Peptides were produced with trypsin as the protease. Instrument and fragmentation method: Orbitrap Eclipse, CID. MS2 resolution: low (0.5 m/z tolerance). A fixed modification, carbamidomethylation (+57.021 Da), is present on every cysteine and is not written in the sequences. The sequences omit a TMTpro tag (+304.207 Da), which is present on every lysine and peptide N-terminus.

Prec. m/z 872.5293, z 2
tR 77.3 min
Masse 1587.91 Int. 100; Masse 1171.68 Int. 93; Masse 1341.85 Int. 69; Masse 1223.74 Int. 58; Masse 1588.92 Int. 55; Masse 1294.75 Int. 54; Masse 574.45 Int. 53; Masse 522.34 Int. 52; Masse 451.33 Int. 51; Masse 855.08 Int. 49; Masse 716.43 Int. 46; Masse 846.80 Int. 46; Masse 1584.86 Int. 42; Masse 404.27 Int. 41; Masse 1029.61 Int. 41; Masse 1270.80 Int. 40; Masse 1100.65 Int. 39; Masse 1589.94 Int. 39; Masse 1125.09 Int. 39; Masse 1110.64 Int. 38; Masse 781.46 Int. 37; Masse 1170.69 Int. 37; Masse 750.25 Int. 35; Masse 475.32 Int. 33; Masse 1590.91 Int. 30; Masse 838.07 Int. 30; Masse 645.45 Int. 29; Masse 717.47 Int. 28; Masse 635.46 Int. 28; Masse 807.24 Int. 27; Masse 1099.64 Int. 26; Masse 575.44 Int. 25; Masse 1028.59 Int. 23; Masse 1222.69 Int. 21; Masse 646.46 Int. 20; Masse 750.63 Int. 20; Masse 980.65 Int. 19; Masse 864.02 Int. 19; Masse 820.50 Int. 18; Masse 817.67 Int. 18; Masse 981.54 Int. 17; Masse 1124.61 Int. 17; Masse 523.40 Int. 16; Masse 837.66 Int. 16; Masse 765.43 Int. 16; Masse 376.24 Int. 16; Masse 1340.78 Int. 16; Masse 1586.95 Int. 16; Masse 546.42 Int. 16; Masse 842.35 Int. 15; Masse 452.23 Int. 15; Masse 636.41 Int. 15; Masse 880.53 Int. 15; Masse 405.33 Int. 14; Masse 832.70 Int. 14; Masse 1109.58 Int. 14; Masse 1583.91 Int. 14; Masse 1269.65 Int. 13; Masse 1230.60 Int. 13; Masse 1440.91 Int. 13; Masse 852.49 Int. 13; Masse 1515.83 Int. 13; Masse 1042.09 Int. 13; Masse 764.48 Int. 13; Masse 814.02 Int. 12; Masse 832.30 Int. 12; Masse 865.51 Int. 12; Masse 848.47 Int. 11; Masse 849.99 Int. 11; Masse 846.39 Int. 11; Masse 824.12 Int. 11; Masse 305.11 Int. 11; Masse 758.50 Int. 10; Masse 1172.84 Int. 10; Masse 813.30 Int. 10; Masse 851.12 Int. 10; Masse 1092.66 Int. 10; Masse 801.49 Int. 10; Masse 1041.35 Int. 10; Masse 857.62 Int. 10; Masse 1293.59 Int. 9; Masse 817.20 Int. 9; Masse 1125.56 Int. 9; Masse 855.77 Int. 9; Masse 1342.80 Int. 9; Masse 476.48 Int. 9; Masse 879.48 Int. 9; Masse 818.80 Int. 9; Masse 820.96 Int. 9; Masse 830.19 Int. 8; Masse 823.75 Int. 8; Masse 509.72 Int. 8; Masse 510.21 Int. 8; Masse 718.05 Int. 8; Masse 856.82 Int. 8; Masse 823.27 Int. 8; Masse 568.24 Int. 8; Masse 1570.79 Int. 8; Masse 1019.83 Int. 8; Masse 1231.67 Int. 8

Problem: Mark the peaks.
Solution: 451.33 -> y1 +K, 522.34 -> y2 +A, 635.46 -> y3 +I, 764.48 -> y4 +E, 865.51 -> y5 +T, 1028.59 -> y6 +Y, 1099.64 -> y7 +A, 1170.69 -> y8 +A, 1269.65 -> y9 +V, 1340.78 -> y10 +A, 404.27 -> b1 +V, 475.32 -> b2 +A, 574.45 -> b3 +V, 645.45 -> b4 +A, 716.43 -> b5 +A, 879.48 -> b6 +Y, 980.65 -> b7 +T, 1109.58 -> b8 +E, 1222.69 -> b9 +I, 1293.59 -> b10 +A, 848.47 -> y5-NH3, 376.24 -> a1, 546.42 -> a3, 405.33 -> b1+i, 452.23 -> y1+i, 476.48 -> b2+i, 523.40 -> y2+i, 575.44 -> b3+i, 636.41 -> y3+i, 717.47 -> b5+i

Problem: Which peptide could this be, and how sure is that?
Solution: VAVAAYTEIAK
How sure: 99%

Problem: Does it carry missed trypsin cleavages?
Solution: No missed sites.

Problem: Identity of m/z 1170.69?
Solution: At m/z 1170.69: y8, corresponding to the last 8 residues (AAYTEIAK), charge 1+.

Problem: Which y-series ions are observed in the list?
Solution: y1, y2, y3, y4, y5, y6, y7, y8, y9 and y10.

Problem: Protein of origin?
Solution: Bacterioferritin (KY5_0121c, A0A291Q0E6), residues 131 to 141.